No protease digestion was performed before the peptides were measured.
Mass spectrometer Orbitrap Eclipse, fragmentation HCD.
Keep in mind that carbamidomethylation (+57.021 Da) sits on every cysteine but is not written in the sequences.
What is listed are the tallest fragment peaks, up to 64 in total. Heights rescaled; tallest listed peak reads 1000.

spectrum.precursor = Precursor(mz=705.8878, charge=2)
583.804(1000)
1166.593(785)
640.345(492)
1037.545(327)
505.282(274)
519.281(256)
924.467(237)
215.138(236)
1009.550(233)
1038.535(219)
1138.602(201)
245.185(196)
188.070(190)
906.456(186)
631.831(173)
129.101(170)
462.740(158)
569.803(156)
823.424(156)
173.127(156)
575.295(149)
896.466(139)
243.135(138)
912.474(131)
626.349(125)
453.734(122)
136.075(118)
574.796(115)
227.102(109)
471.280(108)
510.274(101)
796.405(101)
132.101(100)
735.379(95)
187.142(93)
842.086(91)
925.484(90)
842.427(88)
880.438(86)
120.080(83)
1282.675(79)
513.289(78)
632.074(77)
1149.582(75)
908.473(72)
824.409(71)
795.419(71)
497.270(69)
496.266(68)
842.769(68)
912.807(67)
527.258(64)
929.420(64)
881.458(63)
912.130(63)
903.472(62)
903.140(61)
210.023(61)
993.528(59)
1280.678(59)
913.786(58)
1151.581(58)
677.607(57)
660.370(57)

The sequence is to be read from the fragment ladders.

A neutral mass of 1409.761 Da follows from the precursor at m/z 705.8878 with charge 2+.

From the C-terminus, the y series, with water plus one proton (19.018) as its origin:
y1 132.101: +113.083 = L/I
y2 245.185: +113.084 = L/I
y ion 1282.675: +1037.490 = a gap (residues unknown)
The whole peptide (MH+) lies 128.09 above the last y ion, matching K

b ladder as read from the N-terminus, with a proton (1.007) as the base:
b ion 513.289: +512.282 = a gap (residues unknown)
b ion 660.370: +147.081 = F
b ion 823.424: +163.054 = Y
b ion 924.467: +101.043 = T
b ion 1037.545: +113.078 = L/I
b ion 1166.593: +129.048 = E
Difference between MH+ less water and the last b ion: 226.16 = perhaps L/I + L/I

The complement of y 1282.675 lies 384.19 from b 513.289: a gap (residues unknown)

Together the steps give K[384.19]FYTLELL, with each open stretch written as its mass. Leu and Ile weigh the same, so both are written L.

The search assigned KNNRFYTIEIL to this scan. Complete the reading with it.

NNR weighs 384.187, for the gap of 384.19.
The whole peptide comes to 1409.767 Da, against 1409.761 measured.

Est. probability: 99%
Fragment matches: 132.10 y1; 245.19 y2; 1282.68 y10; 513.29 b4; 660.37 b5; 823.42 b6; 924.47 b7; 462.74 b7^2; 1037.55 b8; 519.28 b8^2; 1166.59 b9; 583.80 b9^2; 640.35 b10^2; 496.27 b4-NH3; 906.46 b7-H2O; 453.73 b7-H2O^2; 510.27 b8-H2O^2; 1149.58 b9-NH3; 574.80 b9-H2O^2; 575.30 b9-NH3^2; 631.83 b10-NH3^2; 1138.60 a9; 187.14 internal TI-CO; 215.14 internal TI; 243.14 internal IE; 120.08 immonium F; 136.08 immonium Y